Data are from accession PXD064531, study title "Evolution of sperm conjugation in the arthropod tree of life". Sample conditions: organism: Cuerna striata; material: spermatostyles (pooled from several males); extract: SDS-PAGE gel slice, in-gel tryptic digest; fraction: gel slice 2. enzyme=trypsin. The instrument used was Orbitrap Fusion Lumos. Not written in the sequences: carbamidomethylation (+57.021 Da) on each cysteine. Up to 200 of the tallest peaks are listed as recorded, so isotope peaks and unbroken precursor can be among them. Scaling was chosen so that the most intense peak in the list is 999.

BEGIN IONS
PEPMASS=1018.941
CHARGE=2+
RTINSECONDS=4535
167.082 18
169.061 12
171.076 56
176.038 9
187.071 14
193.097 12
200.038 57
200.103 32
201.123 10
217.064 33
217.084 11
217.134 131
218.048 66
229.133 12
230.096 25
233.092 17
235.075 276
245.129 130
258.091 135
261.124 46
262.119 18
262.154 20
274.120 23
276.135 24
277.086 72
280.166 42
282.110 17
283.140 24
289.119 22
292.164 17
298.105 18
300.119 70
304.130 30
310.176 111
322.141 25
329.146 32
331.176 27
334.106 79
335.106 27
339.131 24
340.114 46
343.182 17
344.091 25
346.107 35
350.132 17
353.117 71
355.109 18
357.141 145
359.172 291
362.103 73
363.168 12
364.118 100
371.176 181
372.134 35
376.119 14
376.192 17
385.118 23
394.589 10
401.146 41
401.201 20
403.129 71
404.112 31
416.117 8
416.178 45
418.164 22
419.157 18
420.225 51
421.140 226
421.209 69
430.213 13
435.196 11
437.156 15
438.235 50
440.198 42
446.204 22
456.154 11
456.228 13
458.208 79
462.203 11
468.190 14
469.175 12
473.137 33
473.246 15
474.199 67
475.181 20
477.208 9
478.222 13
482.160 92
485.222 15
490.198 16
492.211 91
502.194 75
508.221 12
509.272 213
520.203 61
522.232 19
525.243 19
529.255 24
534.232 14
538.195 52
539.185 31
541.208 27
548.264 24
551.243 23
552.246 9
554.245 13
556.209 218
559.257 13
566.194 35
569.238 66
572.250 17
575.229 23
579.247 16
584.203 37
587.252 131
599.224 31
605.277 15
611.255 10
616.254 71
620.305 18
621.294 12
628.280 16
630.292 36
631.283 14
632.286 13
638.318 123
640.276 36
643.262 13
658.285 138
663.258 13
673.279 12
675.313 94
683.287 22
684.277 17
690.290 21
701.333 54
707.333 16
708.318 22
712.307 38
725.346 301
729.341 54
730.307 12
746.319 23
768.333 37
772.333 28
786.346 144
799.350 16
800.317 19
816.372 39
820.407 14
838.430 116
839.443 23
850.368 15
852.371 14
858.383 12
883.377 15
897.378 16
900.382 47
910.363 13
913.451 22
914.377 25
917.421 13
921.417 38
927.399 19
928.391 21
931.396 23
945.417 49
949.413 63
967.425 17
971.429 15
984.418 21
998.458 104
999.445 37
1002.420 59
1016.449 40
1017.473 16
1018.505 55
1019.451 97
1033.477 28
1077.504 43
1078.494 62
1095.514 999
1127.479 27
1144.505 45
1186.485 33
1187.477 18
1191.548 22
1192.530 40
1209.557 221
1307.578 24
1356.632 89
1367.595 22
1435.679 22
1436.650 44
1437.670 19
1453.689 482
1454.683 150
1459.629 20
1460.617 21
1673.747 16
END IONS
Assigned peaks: 310.176 = y2, 438.235 = y3, 509.272 = y4, 638.318 = y5, 725.346 = y6, 838.430 = y7, 998.458 = y8, 1095.514 = y9, 548.264 = y9^2, 1209.557 = y10, 605.277 = y10^2, 1356.632 = y11, 1453.689 = y12, 235.075 = b2, 364.118 = b3, 421.140 = b4, 584.203 = b5, 292.164 = y2-H2O, 420.225 = y3-H2O, 421.209 = y3-NH3, 620.305 = y5-H2O, 621.294 = y5-NH3, 707.333 = y6-H2O, 708.318 = y6-NH3, 1077.504 = y9-H2O, 1078.494 = y9-NH3, 1191.548 = y10-H2O, 1192.530 = y10-NH3, 1435.679 = y12-H2O, 1436.650 = y12-NH3, 171.076 = b2-CH4SO, 217.064 = b2-H2O, 300.119 = b3-CH4SO, 346.107 = b3-H2O, 357.141 = b4-CH4SO, 403.129 = b4-H2O, 520.203 = b5-CH4SO, 566.194 = b5-H2O, 556.209 = a5, 169.061 = EG-H2O internal, 187.071 = EG internal, 200.103 = AQ internal, 201.123 = LS internal, 217.084 = SE internal, 217.134 = PF-CO internal, 230.096 = PC-CO internal, 245.129 = PF internal, 258.091 = PC internal, 261.124 = YP internal, 262.119 = FN internal, 274.120 = CL internal, 277.086 = M(+15.99)E internal, 329.146 = EAQ internal, 334.106 = M(+15.99)EG internal, 350.132 = EGY internal, 359.172 = PFN internal, 363.168 = AQY internal, 371.176 = PCL internal, 372.134 = NPC internal, 401.201 = LSEA internal, 416.178 = SEAQ internal, 456.228 = PFNP internal, 458.208 = PCLS internal, 485.222 = NPCL internal, 490.198 = CLSE internal, 492.211 = EAQY internal, 522.232 = YPFN internal, 587.252 = PCLSE internal, 616.254 = PFNPC internal, 658.285 = PCLSEA internal, 729.341 = PFNPCL internal, 335.106 = M(+15.99)EG internal isotope, 1454.683 = y12 isotope
Top hit: SM(+15.99)EGYPFNPCLSEAQYK (0.99)
Mods: oxidation on M2
Elemental formula: C89H129N21O30S2
Intensity explained: 66%
Bonds covered: 14 of 16
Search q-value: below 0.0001
Order not fixed by the main ion series: S1-M2, Y16-K17